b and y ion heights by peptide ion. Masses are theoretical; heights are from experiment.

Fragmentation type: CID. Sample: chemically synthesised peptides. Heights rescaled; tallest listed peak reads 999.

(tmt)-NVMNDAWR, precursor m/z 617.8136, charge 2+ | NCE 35
175.119 26 y1
344.213 169 b1
361.198 39 y2
396.677 39 y6^2+
432.235 999 y3
443.282 91 b2
547.262 26 y4
574.322 130 b3
661.305 26 y5
688.365 52 b4
792.346 143 y6
803.392 973 b5
874.429 285 b6
891.414 104 y7
1060.508 195 b7

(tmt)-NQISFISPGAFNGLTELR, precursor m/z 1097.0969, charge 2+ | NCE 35
344.213 100 b1
417.246 10 y3
472.272 350 b2
518.293 40 y4
585.356 360 b3
631.377 30 y5
672.388 260 b4
688.399 70 y6
802.442 160 y7
819.456 539 b5
932.540 809 b6
949.510 110 y8
1019.572 749 b7
1020.547 210 y9
1077.569 80 y10
1116.625 10 b8
1173.646 30 b9
1174.621 899 y11
1244.684 130 b10
1261.654 999 y12
1374.738 330 y13
1391.752 50 b11
1505.795 60 b12
1521.806 230 y14
1562.816 20 b13
1608.838 589 y15
1675.901 30 b14
1721.922 180 y16
1776.948 20 b15
1849.981 60 y17
1905.991 110 b16

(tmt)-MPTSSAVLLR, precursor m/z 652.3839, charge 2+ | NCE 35
361.211 370 b1
458.263 10 b2
500.355 10 y4
559.311 20 b3
571.393 20 y5
658.425 10 y6
733.375 20 b5
745.457 30 y7
804.412 100 b6
846.504 30 y8
903.481 150 b7
943.557 999 y9
1016.565 120 b8
1129.649 80 b9

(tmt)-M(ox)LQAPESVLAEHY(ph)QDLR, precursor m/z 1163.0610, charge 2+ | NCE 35
377.206 80 b1
403.230 50 y3
490.290 150 b2
531.289 90 y4
618.348 380 b3
662.308 20 y10^2+
689.385 569 b4
770.346 60 y12^2+
774.318 160 y5
776.406 50 b12^2+
786.438 20 b5
818.872 90 y13^2+
854.391 40 y14^2+
897.920 120 b13^2+
911.377 639 y6
915.481 280 b6
918.420 20 y15^2+
961.950 120 b14^2+
974.962 280 y16^2+
1002.513 170 b7
1019.463 130 b15^2+
1040.420 130 y7
1076.005 470 b16^2+
1101.581 490 b8
1111.457 500 y8
1214.665 340 b9
1224.541 480 y9
1285.702 240 b10
1323.609 120 y10
1410.641 430 y11
1414.745 370 b11
1539.684 220 y12
1551.804 120 b12
1636.737 999 y13
1707.774 380 y14
1794.833 40 b13
1922.892 50 b14
1948.916 160 y16

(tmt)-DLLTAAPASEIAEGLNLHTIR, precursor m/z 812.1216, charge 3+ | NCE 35
288.203 30 y2
345.197 80 b1
377.222 10 y6^2+
389.251 180 y3
433.764 20 y7^2+
458.281 100 b2
462.275 120 y8^2+
526.310 460 y4
562.315 100 y10^2+
571.365 220 b3
618.857 60 y11^2+
639.394 180 y5
672.413 210 b4
683.378 50 y12^2+
726.894 100 y13^2+
743.450 749 b5
753.437 410 y6
814.487 999 b6
846.457 30 y16^2+
866.521 190 y7
911.540 10 b7
923.542 729 y8
932.500 30 y18^2+
982.577 210 b8
989.042 30 y19^2+
1023.557 400 b18^2+
1045.584 30 y20^2+
1052.585 579 y9
1069.609 70 b9
1074.081 180 b19^2+
1123.622 709 y10
1130.623 140 b20^2+
1198.652 340 b10
1236.706 150 y11
1311.736 120 b11
1365.749 40 y12
1382.773 60 b12
1452.781 40 y13
1511.815 70 b13
1523.818 10 y14
1568.837 10 b14
1620.870 30 y15
1909.048 10 b17

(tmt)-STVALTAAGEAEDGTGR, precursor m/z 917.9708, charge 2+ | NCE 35
317.202 90 b1
390.210 949 y4
417.683 10 y8^2+
418.250 200 b2
505.237 150 y5
517.318 350 b3
588.355 619 b4
634.279 40 y6
701.440 559 b5
705.316 350 y7
759.873 20 y16^2+
802.487 390 b6
834.359 60 y8
873.524 300 b7
891.380 420 y9
944.561 380 b8
962.417 390 y10
1001.583 130 b9
1033.454 420 y11
1130.625 330 b10
1134.502 679 y12
1201.663 110 b11
1247.586 470 y13
1318.623 619 y14
1330.705 220 b12
1417.692 180 y15
1445.732 999 b13
1502.754 20 b14
1518.740 180 y16
1603.801 30 b15
1660.823 60 b16

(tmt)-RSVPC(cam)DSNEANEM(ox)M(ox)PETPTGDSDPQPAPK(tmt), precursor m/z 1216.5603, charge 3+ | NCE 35
376.276 10 y1
472.745 31 b6^2+
473.303 165 b2
544.366 21 y3
572.372 41 b3
573.282 31 b8^2+
641.418 185 y4
719.872 31 y12^2+
730.344 21 b11^2+
770.396 21 y13^2+
794.865 21 b12^2+
866.530 669 y6
868.383 51 b13^2+
883.444 31 y15^2+
941.900 62 b14^2+
944.482 247 b6
956.962 21 y16^2+
981.557 10 y7
1030.479 21 y17^2+
1031.514 21 b7
1054.948 72 b16^2+
1068.589 144 y8
1095.001 21 y18^2+
1105.472 82 b17^2+
1145.557 31 b8
1152.022 51 y19^2+
1183.616 103 y9
1187.541 10 y20^2+
1233.033 10 b20^2+
1240.637 10 y10
1274.600 31 b9
1290.546 144 b21^2+
1334.062 10 b22^2+
1341.685 10 y11
1345.637 21 b10
1352.599 134 y23^2+
1391.576 999 b23^2+
1438.738 134 y12
1440.102 62 b24^2+
1459.680 10 b11
1504.131 103 b25^2+
1538.655 93 y26^2+
1539.785 72 y13
1588.722 113 b12
1735.758 10 b13
1765.881 51 y15
1882.793 21 b14

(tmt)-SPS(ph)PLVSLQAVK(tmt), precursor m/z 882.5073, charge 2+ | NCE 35
317.202 160 b1
376.276 160 y1
414.255 40 b2
475.344 70 y2
546.381 90 y3
581.253 40 b3
674.440 80 y4
675.883 130 y10^2+
724.410 60 y11^2+
787.524 200 y5
791.390 50 b5
874.556 170 y6
890.459 60 b6
973.624 110 y7
1086.708 10 y8
1183.761 999 y9
1218.633 20 b9
1289.670 20 b10
1350.760 110 y10
1388.739 50 b11
1447.812 120 y11

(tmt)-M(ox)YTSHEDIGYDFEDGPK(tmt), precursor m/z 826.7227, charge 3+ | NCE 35
376.276 270 y1
377.206 70 b1
387.713 30 y5^2+
433.207 60 b5^2+
461.248 10 y6^2+
473.328 320 y2
497.729 100 b6^2+
518.761 20 y7^2+
530.350 739 y3
540.269 20 b2
555.242 789 b7^2+
600.293 30 y8^2+
611.784 240 b8^2+
628.803 40 y9^2+
640.295 470 b9^2+
641.317 120 b3
645.377 370 y4
685.346 70 y10^2+
721.827 250 b10^2+
728.349 130 b4
742.859 50 y11^2+
774.419 370 y5
779.340 999 b11^2+
807.380 130 y12^2+
852.874 320 b12^2+
865.408 90 b5
875.910 40 y13^2+
917.396 569 b13^2+
919.426 50 y14^2+
921.488 410 y6
969.950 30 y15^2+
974.909 739 b14^2+
994.450 160 b6
1003.420 400 b15^2+
1036.515 320 y7
1051.481 60 y16^2+
1051.946 70 b16^2+
1109.477 80 b7
1199.578 100 y8
1222.561 70 b8
1256.600 340 y9
1279.583 40 b9
1369.684 60 y10
1484.711 20 y11

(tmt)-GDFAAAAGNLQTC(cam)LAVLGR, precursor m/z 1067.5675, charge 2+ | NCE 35
345.224 100 y3
402.219 799 b2
444.293 90 y4
509.279 10 y9^2+
515.330 90 y5
549.287 300 b3
620.324 679 b4
622.843 40 y11^2+
628.414 70 y6
691.361 829 b5
757.909 50 y15^2+
762.398 859 b6
788.445 160 y7
833.435 719 b7
866.962 20 y17^2+
889.492 320 y8
890.457 310 b8
924.475 60 y18^2+
1004.500 290 b9
1017.551 270 y9
1117.584 310 b10
1130.635 240 y10
1244.678 160 y11
1245.642 350 b11
1301.699 999 y12
1346.690 80 b12
1372.737 759 y13
1443.774 709 y14
1506.721 70 b13
1514.811 450 y15
1585.848 290 y16
1619.805 120 b14
1690.842 100 b15
1732.916 609 y17
1789.910 150 b16
1847.943 20 y18
1902.995 120 b17
1960.016 40 b18

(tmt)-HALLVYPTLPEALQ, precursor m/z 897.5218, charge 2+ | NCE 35
331.198 10 y3
367.229 10 b1
438.266 30 b2
512.313 10 b7^2+
551.350 60 b3
557.293 529 y5
562.837 50 b8^2+
619.379 90 b9^2+
664.434 150 b4
667.905 20 b10^2+
670.377 60 y6
732.427 180 b11^2+
763.503 659 b5
767.945 939 b12^2+
771.425 10 y7
824.487 380 b13^2+
868.477 529 y8
926.566 929 b6
1023.619 20 b7
1031.541 300 y9
1124.667 90 b8
1130.609 20 y10
1237.751 999 b9
1243.693 10 y11
1463.846 30 b11
1534.883 50 b12
1647.967 20 b13

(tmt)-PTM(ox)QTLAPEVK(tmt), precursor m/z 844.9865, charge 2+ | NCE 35
376.276 250 y1
428.271 60 b2
475.344 280 y2
493.808 10 y7^2+
575.306 50 b3
604.387 30 y3
681.879 10 y10^2+
701.440 999 y4
703.365 80 b4
772.477 400 y5
804.412 310 b5
885.561 180 y6
917.496 220 b6
986.608 150 y7
988.534 539 b7
1114.667 80 y8
1214.629 150 b9
1261.702 20 y9
1313.697 120 b10
1362.750 50 y10

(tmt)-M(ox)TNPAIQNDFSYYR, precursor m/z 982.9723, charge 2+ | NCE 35
338.182 20 y2
377.206 40 b1
478.253 20 b2
482.712 20 y7^2+
501.246 40 y3
588.278 70 y4
592.296 190 b3
638.801 20 y10^2+
687.328 20 y11^2+
689.349 10 b4
735.346 999 y5
760.386 70 b5
850.373 60 y6
873.470 200 b6
964.416 240 y7
1001.529 60 b7
1092.474 300 y8
1115.572 40 b8
1205.559 170 y9
1230.599 470 b9
1276.596 60 y10
1373.648 699 y11
1377.667 40 b10
1464.699 40 b11
1487.691 180 y12
1588.739 260 y13
1627.762 30 b12
1790.826 50 b13